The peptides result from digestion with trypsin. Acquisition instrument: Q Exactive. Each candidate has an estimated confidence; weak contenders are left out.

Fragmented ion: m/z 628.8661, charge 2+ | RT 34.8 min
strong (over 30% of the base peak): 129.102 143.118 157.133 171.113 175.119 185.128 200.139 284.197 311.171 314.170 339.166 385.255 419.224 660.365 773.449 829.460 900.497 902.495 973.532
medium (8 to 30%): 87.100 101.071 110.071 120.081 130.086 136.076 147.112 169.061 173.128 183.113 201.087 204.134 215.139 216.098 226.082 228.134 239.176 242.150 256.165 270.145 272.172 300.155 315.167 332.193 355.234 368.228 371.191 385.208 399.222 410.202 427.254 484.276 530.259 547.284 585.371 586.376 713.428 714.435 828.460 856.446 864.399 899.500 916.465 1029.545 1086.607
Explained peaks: 147.112 (y(1)); 204.134 (y(2)); 332.193 (y(3)); 419.224 (y(4)); 547.284 (y(5)); 660.365 (y(6)); 773.449 (y(7)); 973.532 (y(9)); 1086.607 (y(10)); 171.113 (b(2)); 284.197 (b(3)); 427.254 (b(4)); 484.276 (b(5)); 129.102 (y(1)-H2O); 130.086 (y(1)-NH3); 315.167 (y(3)-NH3); 530.259 (y(5)-NH3); 143.118 (a(2)); 314.170 (internal IE(me)G); 355.234 (internal ILQ); 385.208 (internal AIE(me)G); 101.071 (immonium Q)
Plausible peptides:
* VAIE(me)GILQSQGK	0.90
Modified residues: methylation on E4
Backbone bonds with an ion: 10 of 11
Observed mass: 1255.718 Da
Residues the ladder does not order: V1-A2